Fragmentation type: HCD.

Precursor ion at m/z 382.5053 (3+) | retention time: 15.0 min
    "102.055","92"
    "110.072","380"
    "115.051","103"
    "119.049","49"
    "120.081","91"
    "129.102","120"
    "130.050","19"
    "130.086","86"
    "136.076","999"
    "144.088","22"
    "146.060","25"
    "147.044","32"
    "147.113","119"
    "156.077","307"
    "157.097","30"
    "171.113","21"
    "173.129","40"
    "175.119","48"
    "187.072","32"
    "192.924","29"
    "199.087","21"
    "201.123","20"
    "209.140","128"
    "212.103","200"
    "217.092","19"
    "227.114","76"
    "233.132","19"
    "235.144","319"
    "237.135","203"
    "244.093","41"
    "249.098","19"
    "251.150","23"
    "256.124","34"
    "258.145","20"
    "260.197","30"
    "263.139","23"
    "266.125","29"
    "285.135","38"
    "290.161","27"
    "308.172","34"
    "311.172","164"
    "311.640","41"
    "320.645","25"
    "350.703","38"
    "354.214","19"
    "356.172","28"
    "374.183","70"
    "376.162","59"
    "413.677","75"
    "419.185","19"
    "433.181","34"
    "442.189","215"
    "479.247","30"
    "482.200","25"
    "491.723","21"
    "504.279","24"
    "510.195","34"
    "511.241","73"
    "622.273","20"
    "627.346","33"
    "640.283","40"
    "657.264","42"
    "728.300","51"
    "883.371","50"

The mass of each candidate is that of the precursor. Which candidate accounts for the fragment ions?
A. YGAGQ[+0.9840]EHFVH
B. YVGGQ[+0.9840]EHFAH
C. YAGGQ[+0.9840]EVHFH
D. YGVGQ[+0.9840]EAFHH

B
Matched fragment ions of the b and y series: 2 for A, 12 for B, 2 for C and 7 for D.

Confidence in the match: confident, 99%
Assignments:
136.076: imm(Y)
110.072: imm(H)
235.144: a2
156.077: y1
442.189: y8++
129.102: int VG-CO
115.051: int GG
102.055: imm(E)
120.081: imm(F)
227.114: y2
413.677: y7++
511.241: y4
374.183: y3
376.162: y6-H2O++
883.371: y8
311.640: y5-H2O++
244.093: int GGQ[+0.9840]
640.283: y5
285.135: int HF
256.124: y4++
433.181: y8-H2O++
187.072: int GQ[+0.9840]
157.097: int VG
356.172: y3-H2O
320.645: y5++
263.139: b2
491.723: y9++
622.273: y5-H2O